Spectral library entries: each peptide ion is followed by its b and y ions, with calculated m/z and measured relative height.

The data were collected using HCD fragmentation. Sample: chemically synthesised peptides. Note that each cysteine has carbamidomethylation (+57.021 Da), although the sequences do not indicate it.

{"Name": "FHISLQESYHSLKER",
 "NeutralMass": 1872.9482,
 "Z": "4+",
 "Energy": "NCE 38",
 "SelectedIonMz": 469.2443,
 "mz_values": [175.119, 243.129, 273.174, 285.135, 299.671, 304.162, 311.503, 316.690, 340.514, 385.219, 398.219, 414.868, 432.257, 466.751, 471.738, 485.251, 510.267, 545.341, 574.788, 598.335, 621.799, 632.373, 638.818, 726.393, 769.432, 932.495, 1019.527, 1148.569],
 "intensity_values": [32, 4, 1, 98, 1, 12, 1, 3, 2, 55, 46, 1, 20, 12, 1, 40, 18, 26, 13, 10, 9, 100, 1, 3, 33, 5, 4, 1],
 "annotation": ["y1", "b4 2+", "y4 2+", "b2", "b5 2+", "y2", "y7 3+", "y5 2+", "y8 3+", "y6 2+", "b3", "b10 3+", "y3", "y7 2+", "b8 2+", "b4", "y8 2+", "y4", "y9 2+", "b5", "b10 2+", "y5", "y10 2+", "b6", "y6", "y7", "y8", "y9"]}

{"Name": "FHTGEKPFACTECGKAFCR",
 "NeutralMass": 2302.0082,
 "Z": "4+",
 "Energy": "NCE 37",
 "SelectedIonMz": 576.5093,
 "mz_values": [175.119, 285.135, 335.150, 386.182, 449.705, 482.218, 535.232, 553.255, 564.750, 644.765, 673.634, 680.284, 738.372, 753.818, 802.344, 898.402, 1027.445, 1128.492, 1359.560],
 "intensity_values": [59, 100, 13, 13, 16, 35, 10, 85, 11, 31, 16, 44, 35, 18, 46, 36, 19, 20, 17],
 "annotation": ["y1", "b2", "y2", "b3", "y7 2+", "y3", "y13 3+", "y4", "y9 2+", "y10 2+", "y17 3+", "y11 2+", "y6", "y12 2+", "y13 2+", "y7", "y8", "y9", "y11"]}

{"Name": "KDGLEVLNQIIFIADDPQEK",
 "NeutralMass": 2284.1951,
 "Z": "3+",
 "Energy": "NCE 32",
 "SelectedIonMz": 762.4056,
 "mz_values": [147.113, 244.129, 276.155, 378.219, 404.214, 414.235, 435.240, 458.225, 499.269, 501.267, 531.759, 543.277, 555.811, 612.353, 616.294, 642.346, 685.888, 731.321, 755.430, 802.358, 869.473, 915.442, 997.531, 1062.510, 1110.615, 1175.594, 1223.699, 1288.678, 1370.768],
 "intensity_values": [3, 2, 6, 3, 2, 2, 7, 1, 25, 100, 1, 8, 8, 2, 19, 24, 1, 21, 24, 54, 12, 32, 48, 46, 27, 21, 11, 1, 6],
 "annotation": ["y1", "b2", "y2", "b7 2+", "y3", "b4", "b8 2+", "y8 2+", "b9 2+", "y4", "y9 2+", "b5", "b10 2+", "b11 2+", "y5", "b6", "b12 2+", "y6", "b7", "y7", "b8", "y8", "b9", "y9", "b10", "y10", "b11", "y11", "b12"]}

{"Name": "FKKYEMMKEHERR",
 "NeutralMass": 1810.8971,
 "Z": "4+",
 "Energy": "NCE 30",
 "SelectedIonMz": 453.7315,
 "mz_values": [166.114, 175.119, 276.171, 284.168, 299.164, 329.171, 331.220, 348.689, 363.686, 372.852, 404.266, 414.210, 427.733, 460.263, 470.220, 493.253, 512.919, 546.602, 555.617, 558.774, 567.329, 597.322, 623.295, 704.827, 768.874, 827.412],
 "intensity_values": [11, 27, 13, 2, 23, 6, 11, 4, 12, 15, 2, 4, 52, 2, 14, 79, 98, 5, 64, 57, 2, 2, 46, 100, 24, 2],
 "annotation": ["y2 2+", "y1", "b2", "b4 2+", "y4 2+", "y7 3+", "y2", "b5 2+", "y5 2+", "y8 3+", "b3", "b6 2+", "y6 2+", "y3", "y10 3+", "y7 2+", "y11 3+", "b12 3+", "y12 3+", "y8 2+", "b4", "y4", "y9 2+", "y10 2+", "y11 2+", "b6"]}

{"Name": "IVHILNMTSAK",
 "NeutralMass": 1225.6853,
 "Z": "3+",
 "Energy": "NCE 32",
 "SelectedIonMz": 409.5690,
 "mz_values": [147.113, 203.618, 213.160, 218.150, 269.139, 305.182, 345.719, 350.219, 406.230, 463.303, 507.774, 537.270, 557.308, 576.387, 651.313, 690.430, 764.397, 821.470, 877.481],
 "intensity_values": [33, 1, 2, 26, 1, 44, 1, 100, 51, 36, 7, 17, 1, 15, 11, 14, 8, 2, 8],
 "annotation": ["y1", "y4 2+", "b2", "y2", "y5 2+", "y3", "b6 2+", "b3", "y4", "b4", "y9 2+", "y5", "y10 2+", "b5", "y6", "b6", "y7", "b7", "y8"]}

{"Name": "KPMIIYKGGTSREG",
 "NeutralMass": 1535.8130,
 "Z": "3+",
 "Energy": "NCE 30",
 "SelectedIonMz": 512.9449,
 "mz_values": [226.155, 275.135, 357.195, 396.204, 448.215, 477.736, 534.278, 549.263, 583.364, 590.820, 606.284, 656.340, 663.306, 704.866, 746.427, 791.401, 954.464, 1067.548],
 "intensity_values": [3, 2, 3, 12, 4, 9, 9, 4, 11, 18, 10, 20, 86, 100, 18, 19, 16, 8],
 "annotation": ["b2", "y5 2+", "b3", "y8 2+", "y4", "y9 2+", "y10 2+", "y5", "b5", "y11 2+", "y6", "y12 2+", "y7", "y13 2+", "b6", "y8", "y9", "y10"]}

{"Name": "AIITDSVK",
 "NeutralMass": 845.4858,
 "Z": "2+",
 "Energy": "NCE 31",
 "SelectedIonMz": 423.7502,
 "mz_values": [147.113, 185.128, 246.181, 333.213, 448.240, 549.288, 662.372, 775.456],
 "intensity_values": [17, 25, 8, 14, 14, 49, 100, 4],
 "annotation": ["y1", "b2", "y2", "y3", "y4", "y5", "y6", "y7"]}

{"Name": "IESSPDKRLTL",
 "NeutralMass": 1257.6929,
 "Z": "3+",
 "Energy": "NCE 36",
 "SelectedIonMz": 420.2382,
 "mz_values": [132.102, 233.150, 243.134, 315.719, 373.232, 421.758, 465.274, 502.335, 508.790, 564.306, 573.312, 630.430, 745.457, 842.509, 929.541, 1016.573],
 "intensity_values": [10, 8, 11, 11, 4, 80, 23, 16, 7, 19, 8, 100, 48, 71, 21, 4],
 "annotation": ["y1", "y2", "b2", "y5 2+", "y6 2+", "y7 2+", "y8 2+", "y4", "y9 2+", "b10 2+", "y10 2+", "y5", "y6", "y7", "y8", "y9"]}

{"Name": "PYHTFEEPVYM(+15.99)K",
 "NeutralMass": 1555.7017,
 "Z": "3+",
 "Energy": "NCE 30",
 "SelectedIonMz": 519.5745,
 "mz_values": [147.113, 250.119, 261.123, 294.148, 323.653, 327.170, 388.174, 398.182, 452.695, 456.213, 457.212, 499.230, 501.222, 556.280, 646.298, 653.333, 730.332, 775.341, 782.375, 904.384, 911.418, 1100.505],
 "intensity_values": [10, 6, 2, 19, 10, 100, 53, 18, 46, 1, 60, 24, 17, 22, 10, 91, 3, 27, 6, 21, 6, 2],
 "annotation": ["y1", "b4 2+", "b2", "y2", "b5 2+", "y5 2+", "b6 2+", "b3", "b7 2+", "y7 2+", "y3", "b4", "b8 2+", "y4", "b5", "y5", "y11 2+", "b6", "y6", "b7", "y7", "b9"]}

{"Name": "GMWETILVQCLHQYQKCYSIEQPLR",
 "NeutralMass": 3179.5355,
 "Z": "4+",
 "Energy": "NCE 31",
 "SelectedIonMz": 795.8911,
 "mz_values": [175.119, 189.069, 288.203, 375.149, 385.256, 504.191, 513.314, 617.305, 642.357, 647.335, 708.344, 711.364, 755.441, 784.053, 792.896, 821.747, 842.473, 856.925, 893.124, 925.454, 930.475, 1005.536, 1062.012, 1126.041, 1165.567, 1175.575, 1232.117],
 "intensity_values": [81, 23, 18, 49, 58, 26, 41, 16, 61, 39, 33, 32, 43, 70, 31, 100, 66, 35, 27, 45, 49, 61, 48, 40, 41, 56, 32],
 "annotation": ["y1", "b2", "y2", "b3", "y3", "b4", "y4", "y14 3+", "y5", "y10 2+", "y16 3+", "y11 2+", "y6", "y18 3+", "y12 2+", "y19 3+", "y7", "y13 2+", "y21 3+", "y14 2+", "b8", "y8", "y16 2+", "y17 2+", "y9", "y18 2+", "y19 2+"]}

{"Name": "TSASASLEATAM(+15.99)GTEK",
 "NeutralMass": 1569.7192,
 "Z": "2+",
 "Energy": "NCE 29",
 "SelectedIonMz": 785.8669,
 "mz_values": [147.113, 189.087, 347.156, 418.193, 434.225, 581.260, 652.297, 753.345, 824.382, 953.424, 1066.509, 1153.541, 1224.578, 1311.610, 1382.647],
 "intensity_values": [18, 18, 5, 6, 17, 17, 18, 48, 74, 100, 49, 86, 32, 24, 6],
 "annotation": ["y1", "b2", "b4", "b5", "y4", "y5", "y6", "y7", "y8", "y9", "y10", "y11", "y12", "y13", "y14"]}

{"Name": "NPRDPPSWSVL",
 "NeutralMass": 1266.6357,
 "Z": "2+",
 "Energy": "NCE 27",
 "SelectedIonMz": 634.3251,
 "mz_values": [132.102, 231.170, 290.646, 318.202, 339.172, 368.204, 382.688, 475.728, 483.231, 504.282, 519.244, 568.778, 577.304, 580.284, 688.366, 764.369, 785.419, 900.446, 950.448, 1037.480, 1056.547, 1136.548],
 "intensity_values": [8, 46, 2, 11, 5, 11, 10, 35, 40, 4, 91, 21, 5, 14, 6, 40, 20, 3, 63, 100, 2, 13],
 "annotation": ["y1", "y2", "b5 2+", "y3", "b6 2+", "b3", "b7 2+", "b8 2+", "b4", "y4", "b9 2+", "b10 2+", "y10 2+", "b5", "y6", "b7", "y7", "y8", "b8", "b9", "y9", "b10"]}